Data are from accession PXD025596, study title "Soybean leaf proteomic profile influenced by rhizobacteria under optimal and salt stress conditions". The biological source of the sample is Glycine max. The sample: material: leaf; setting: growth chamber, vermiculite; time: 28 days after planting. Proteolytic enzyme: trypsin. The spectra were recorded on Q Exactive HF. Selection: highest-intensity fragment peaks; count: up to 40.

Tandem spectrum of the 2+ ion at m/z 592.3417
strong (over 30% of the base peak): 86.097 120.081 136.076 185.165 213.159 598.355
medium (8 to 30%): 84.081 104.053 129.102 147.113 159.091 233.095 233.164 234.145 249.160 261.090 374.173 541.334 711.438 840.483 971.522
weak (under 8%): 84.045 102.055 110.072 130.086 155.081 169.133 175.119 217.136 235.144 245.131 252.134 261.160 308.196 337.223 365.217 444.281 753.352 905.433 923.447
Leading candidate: VLMELGPPISK
Estimated probability: 99%
PTMs: none; Molecular formula: C54H94N12O15S; Calculated mass: 1182.6682 Da; Intensity explained: 72%; Cleavages seen: 8 of 10; Species: Glycine max; Neutral mass: 1182.669 Da; Order not shown by the fragments: V1-L2, P8-I9
Peak assignments: immonium E-H2O (84.045), immonium K-NH3 (84.081), immonium L/I (86.097), immonium E (102.055), immonium M (104.053), y(1)-H2O (129.102), y(1)-NH3 (130.086), y(1) (147.113), int(GP) (155.081), a(2) (185.165), b(2) (213.159), int(LM-CO) (217.136), int(ME-CO) (233.095), y(2) (234.145), int(LM) (245.131), int(GPP) (252.134), int(ME) (261.090), int(PPI) (308.196), int(LGPP) (365.217), int(LME) (374.173), y(4) (444.281), y(5) (541.334), y(6) (598.355), y(7) (711.438), y(8) (840.483), y(9) (971.522)